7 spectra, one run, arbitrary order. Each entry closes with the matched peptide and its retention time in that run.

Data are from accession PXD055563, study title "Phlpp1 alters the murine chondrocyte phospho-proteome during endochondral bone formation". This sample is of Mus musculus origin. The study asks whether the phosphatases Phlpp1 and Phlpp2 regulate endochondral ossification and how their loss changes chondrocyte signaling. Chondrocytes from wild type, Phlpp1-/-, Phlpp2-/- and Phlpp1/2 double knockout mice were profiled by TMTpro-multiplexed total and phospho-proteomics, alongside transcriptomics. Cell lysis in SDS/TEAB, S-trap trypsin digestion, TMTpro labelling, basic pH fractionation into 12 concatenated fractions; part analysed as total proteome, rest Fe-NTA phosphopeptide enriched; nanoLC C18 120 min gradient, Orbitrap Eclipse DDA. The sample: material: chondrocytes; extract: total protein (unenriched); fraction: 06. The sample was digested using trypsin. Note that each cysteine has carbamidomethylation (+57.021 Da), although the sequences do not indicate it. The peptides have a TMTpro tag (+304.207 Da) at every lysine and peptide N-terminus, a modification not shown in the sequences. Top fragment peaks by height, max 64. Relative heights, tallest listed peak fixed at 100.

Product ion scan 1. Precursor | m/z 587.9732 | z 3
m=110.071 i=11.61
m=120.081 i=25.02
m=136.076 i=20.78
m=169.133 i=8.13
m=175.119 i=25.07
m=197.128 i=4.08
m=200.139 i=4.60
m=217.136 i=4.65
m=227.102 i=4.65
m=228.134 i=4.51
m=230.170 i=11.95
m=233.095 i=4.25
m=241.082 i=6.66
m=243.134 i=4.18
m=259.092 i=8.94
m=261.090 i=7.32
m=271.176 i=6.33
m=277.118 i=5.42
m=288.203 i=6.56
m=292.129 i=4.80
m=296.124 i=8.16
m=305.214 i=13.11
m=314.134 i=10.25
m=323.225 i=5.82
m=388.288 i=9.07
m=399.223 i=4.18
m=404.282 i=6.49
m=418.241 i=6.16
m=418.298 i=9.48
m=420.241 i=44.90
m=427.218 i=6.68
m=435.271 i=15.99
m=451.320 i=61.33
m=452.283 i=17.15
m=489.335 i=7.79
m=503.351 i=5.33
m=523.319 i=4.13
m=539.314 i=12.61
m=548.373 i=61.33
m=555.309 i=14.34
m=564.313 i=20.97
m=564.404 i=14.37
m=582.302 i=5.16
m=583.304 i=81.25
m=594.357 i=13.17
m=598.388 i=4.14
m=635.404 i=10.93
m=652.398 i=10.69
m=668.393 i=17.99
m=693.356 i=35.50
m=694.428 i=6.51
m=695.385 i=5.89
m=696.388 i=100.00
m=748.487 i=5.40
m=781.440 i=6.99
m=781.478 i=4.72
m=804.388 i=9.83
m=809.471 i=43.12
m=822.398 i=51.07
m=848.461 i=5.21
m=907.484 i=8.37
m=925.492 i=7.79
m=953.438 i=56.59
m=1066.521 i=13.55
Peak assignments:
175.119 y1
288.203 y2
435.271 y3
564.313 y4
693.356 y5
822.398 y6
953.438 y7
1066.521 y8
420.241 b1
583.304 b2
696.388 b3
809.471 b4
271.176 y2-NH3
418.241 y3-NH3
804.388 y6-H2O
555.309 a2
668.393 a3
781.478 a4
582.302 p-NH3(3+)
233.095 int(ME-CO)
241.082 int(EE-H2O)
259.092 int(EE)
261.090 int(ME)
277.118 int(EF)
120.081 immonium F
136.076 immonium Y
305.214 cleaved tag
First choice: DYLLMEEEFIR
Confidence: 99%
RT (min): 111.7

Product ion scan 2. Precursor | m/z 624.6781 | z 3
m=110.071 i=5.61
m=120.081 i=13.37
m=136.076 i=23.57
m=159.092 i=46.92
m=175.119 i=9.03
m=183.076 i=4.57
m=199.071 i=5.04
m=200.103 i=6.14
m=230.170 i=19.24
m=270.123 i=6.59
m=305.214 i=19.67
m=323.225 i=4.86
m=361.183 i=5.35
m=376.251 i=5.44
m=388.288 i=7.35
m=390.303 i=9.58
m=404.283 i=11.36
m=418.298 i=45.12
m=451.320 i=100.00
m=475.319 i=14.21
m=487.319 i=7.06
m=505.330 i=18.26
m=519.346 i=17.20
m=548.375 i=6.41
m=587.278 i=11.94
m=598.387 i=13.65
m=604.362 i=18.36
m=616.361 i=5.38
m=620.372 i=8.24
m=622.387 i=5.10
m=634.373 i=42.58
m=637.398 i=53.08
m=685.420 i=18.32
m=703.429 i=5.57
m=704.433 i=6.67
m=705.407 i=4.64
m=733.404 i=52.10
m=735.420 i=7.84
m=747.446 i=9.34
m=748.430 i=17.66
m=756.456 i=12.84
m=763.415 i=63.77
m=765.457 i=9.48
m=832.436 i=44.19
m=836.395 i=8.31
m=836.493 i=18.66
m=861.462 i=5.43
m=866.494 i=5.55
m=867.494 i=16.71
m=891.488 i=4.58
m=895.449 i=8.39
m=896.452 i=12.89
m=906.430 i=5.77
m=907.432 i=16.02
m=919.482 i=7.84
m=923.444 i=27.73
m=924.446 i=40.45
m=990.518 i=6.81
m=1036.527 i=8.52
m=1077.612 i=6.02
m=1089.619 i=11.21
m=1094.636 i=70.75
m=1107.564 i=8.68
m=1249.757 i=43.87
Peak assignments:
451.320 y1
637.398 y2
765.457 y3
836.493 y4
418.298 b1
505.330 b2
634.373 b3
763.415 b4
923.444 b5
1036.527 b6
1107.564 b7
620.372 y2-NH3
747.446 y3-H2O
748.430 y3-NH3
487.319 b2-H2O
616.361 b3-H2O
390.303 a1
735.420 a4
895.449 a5
200.103 int(AQ)
159.092 immonium W
305.214 cleaved tag
First choice: ISEECIAQWK
Confidence: 99%
Another precursor seems to contribute: ITPSYVAFTPEGER (3+), giving y1 175.119, y3 361.183, b2 519.346, y5 587.278, b4 703.429, b5 866.494, y8 906.430
RT (min): 90.3

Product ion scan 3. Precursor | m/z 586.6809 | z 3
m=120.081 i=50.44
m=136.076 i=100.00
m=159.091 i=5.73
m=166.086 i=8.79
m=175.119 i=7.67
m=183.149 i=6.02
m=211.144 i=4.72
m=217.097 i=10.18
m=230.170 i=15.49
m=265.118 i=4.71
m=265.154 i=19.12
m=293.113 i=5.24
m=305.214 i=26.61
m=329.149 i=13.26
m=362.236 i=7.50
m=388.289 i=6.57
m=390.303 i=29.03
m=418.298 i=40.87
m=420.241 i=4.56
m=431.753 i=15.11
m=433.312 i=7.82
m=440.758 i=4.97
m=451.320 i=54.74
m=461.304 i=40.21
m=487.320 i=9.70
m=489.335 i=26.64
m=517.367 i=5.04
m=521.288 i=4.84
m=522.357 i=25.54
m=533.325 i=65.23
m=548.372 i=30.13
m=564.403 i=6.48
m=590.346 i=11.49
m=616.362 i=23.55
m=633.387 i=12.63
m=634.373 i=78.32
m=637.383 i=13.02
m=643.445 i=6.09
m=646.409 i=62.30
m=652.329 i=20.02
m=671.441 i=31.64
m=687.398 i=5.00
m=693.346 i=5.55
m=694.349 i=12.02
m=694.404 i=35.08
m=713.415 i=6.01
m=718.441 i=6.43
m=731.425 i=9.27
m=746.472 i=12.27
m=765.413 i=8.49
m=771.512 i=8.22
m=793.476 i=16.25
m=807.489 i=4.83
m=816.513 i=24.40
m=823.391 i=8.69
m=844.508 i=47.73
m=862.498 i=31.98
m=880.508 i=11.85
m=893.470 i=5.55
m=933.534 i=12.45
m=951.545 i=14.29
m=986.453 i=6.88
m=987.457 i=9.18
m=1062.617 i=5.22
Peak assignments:
451.320 y1
522.357 y2
637.383 y3
694.404 y4
807.489 y5
418.298 b1
533.325 b2
646.409 b3
793.476 b4
880.508 b5
951.545 b6
433.312 y1-H2O
862.498 b5-H2O
933.534 b6-H2O
390.303 a1
120.081 immonium F
305.214 cleaved tag
First choice: LDLFSALGDAK
Confidence: 99%
RT (min): 116.7

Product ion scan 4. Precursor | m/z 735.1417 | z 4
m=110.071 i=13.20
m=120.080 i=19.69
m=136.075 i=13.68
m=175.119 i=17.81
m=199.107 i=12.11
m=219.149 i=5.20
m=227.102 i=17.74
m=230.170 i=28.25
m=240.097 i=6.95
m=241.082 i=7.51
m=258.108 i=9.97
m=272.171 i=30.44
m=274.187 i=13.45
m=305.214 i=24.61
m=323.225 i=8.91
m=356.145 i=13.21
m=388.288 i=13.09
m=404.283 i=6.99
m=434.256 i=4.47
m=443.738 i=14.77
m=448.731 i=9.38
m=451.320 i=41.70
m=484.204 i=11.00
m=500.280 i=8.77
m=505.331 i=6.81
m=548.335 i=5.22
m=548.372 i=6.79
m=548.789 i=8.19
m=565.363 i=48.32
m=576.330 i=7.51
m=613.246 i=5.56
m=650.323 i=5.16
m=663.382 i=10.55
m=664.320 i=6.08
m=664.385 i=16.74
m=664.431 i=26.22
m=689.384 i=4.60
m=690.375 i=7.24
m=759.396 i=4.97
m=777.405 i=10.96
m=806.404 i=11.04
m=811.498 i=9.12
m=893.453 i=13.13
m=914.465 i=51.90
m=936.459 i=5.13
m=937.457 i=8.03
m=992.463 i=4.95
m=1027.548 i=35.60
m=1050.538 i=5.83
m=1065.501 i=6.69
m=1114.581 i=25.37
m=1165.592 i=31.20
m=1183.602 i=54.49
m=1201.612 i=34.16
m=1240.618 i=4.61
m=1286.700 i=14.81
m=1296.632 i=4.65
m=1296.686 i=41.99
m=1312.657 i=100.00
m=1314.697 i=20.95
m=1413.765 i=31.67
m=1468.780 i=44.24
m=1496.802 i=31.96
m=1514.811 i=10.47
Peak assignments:
451.320 y1
565.363 y2
664.431 y3
811.498 y4
434.256 b1
690.375 b3
777.405 b4
914.465 b5
1027.548 b6
1114.581 b7
1201.612 b8
1314.697 b9
1413.765 b10
1514.811 b11
548.335 y2-NH3
759.396 b4-H2O
448.731 b5-H2O(2+)
548.789 b7-H2O(2+)
1183.602 b8-H2O
1296.686 b9-H2O
1496.802 b11-H2O
1286.700 a9
199.107 int(TP)
227.102 int(PE)
240.097 int(EQ-H2O)
258.108 int(EQ)
356.145 int(PEE)
484.204 int(PEEQ)
613.246 int(PEEQE)
110.071 immonium H
120.080 immonium F
305.214 cleaved tag
First choice: EQQSHLSSIVTPEEQEFVNK
Confidence: 99%
RT (min): 82.2

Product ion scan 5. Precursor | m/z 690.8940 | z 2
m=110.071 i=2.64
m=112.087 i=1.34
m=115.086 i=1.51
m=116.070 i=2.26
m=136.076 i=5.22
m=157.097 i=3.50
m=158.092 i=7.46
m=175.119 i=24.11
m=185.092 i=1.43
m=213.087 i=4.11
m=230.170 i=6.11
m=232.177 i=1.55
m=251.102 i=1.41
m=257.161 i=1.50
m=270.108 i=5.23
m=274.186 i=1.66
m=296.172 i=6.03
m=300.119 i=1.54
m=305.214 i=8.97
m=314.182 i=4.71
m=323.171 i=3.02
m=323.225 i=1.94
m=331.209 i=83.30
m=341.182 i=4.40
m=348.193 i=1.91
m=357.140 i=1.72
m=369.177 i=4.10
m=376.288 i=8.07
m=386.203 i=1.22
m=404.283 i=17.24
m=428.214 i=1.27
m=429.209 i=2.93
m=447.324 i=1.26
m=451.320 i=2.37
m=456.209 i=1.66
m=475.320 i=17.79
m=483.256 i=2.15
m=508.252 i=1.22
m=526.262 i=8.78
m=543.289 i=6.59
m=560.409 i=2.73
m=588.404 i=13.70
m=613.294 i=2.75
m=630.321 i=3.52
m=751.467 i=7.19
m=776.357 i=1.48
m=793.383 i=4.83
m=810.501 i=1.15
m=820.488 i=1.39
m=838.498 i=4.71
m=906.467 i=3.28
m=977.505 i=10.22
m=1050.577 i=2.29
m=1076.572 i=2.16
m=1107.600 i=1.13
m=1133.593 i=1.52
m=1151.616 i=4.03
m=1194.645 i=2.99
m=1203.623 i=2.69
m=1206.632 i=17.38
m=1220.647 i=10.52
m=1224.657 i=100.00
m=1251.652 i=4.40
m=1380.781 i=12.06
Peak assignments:
175.119 y1
274.186 y2
331.209 y3
543.289 y5
630.321 y6
793.383 y7
906.467 y8
977.505 y9
404.283 b1
475.320 b2
588.404 b3
751.467 b4
838.498 b5
1050.577 b7
1107.600 b8
158.092 y1-NH3
257.161 y2-NH3
314.182 y3-NH3
429.209 y4-NH3
526.262 y5-NH3
613.294 y6-NH3
776.357 y7-NH3
820.488 b5-H2O
376.288 a1
447.324 a2
560.409 a3
810.501 a5
1380.781 p
157.097 int(GV)
185.092 int(SP)
213.087 int(PD)
251.102 int(YS)
270.108 int(PDG)
300.119 int(SPD)
348.193 int(AIY)
357.140 int(SPDG)
369.177 int(PDGV)
112.087 immonium R-NH3
136.076 immonium Y
305.214 cleaved tag
First choice: VAIYSPDGVR
Confidence: 99%
RT (min): 70.4

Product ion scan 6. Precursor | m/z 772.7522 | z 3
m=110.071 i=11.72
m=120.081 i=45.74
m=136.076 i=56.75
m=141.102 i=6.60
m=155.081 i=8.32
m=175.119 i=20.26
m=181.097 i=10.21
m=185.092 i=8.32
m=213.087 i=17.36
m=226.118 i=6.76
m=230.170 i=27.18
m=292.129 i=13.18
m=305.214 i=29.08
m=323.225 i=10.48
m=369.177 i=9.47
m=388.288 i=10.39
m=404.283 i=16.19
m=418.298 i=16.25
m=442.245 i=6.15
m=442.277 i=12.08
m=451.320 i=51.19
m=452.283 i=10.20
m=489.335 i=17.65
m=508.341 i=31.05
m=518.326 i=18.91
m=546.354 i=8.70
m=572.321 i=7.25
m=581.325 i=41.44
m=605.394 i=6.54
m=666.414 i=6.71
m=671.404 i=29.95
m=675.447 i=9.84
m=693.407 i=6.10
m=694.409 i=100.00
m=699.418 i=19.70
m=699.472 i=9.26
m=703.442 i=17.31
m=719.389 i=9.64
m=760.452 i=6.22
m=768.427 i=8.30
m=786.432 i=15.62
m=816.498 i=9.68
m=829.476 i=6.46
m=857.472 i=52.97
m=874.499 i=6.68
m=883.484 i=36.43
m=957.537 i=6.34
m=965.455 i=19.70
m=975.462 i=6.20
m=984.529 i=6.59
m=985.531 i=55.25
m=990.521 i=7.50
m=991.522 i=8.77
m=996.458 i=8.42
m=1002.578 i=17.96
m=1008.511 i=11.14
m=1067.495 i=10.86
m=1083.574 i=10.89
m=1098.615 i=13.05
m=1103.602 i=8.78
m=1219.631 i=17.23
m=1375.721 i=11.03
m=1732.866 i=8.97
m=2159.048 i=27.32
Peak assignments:
451.320 y1
508.341 y2
671.404 y3
786.432 y4
883.484 y5
442.245 y5(2+)
984.529 y6
452.283 b1
581.325 b2
694.409 b3
857.472 b4
985.531 b5
1098.615 b6
768.427 y4-H2O
666.414 a3
829.476 a4
957.537 a5
185.092 int(PD-CO)
213.087 int(PD)
292.129 int(YQ)
120.081 immonium F
136.076 immonium Y
305.214 cleaved tag
First choice: FELYQLFSTPDYGK
Confidence: 99%
RT (min): 121.5

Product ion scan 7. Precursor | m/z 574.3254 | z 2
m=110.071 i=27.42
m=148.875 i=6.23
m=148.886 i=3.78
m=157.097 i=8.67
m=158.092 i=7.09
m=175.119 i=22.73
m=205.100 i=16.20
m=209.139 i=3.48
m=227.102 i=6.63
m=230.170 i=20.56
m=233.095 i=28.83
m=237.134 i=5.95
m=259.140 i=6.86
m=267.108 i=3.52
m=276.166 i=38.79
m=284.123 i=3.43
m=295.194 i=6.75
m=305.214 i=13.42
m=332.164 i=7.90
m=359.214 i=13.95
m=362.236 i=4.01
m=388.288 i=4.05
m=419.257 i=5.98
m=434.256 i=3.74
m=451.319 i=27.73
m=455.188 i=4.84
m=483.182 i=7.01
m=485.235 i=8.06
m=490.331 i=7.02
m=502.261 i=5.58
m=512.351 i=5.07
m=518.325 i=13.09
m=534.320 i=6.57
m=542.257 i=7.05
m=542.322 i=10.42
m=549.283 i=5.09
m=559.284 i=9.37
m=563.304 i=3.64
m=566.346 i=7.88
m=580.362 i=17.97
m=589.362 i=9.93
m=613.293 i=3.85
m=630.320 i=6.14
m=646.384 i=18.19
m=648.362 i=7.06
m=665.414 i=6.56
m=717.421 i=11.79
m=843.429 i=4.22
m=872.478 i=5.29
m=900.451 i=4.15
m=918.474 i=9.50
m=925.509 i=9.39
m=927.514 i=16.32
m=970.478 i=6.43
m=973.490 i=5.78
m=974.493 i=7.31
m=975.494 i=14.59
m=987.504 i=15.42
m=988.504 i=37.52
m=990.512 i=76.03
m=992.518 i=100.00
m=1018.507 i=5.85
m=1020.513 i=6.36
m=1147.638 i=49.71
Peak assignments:
175.119 y1
276.166 y2
502.261 y4
559.284 y5
630.320 y6
362.236 b1
419.257 b2
518.325 b3
589.362 b4
646.384 b5
872.478 b7
158.092 y1-NH3
259.140 y2-NH3
485.235 y4-NH3
542.257 y5-NH3
613.293 y6-NH3
490.331 a3
1147.638 p
284.123 int(GPE)
305.214 cleaved tag
First choice: GGVAGPETR
Confidence: 99%
RT (min): 31.4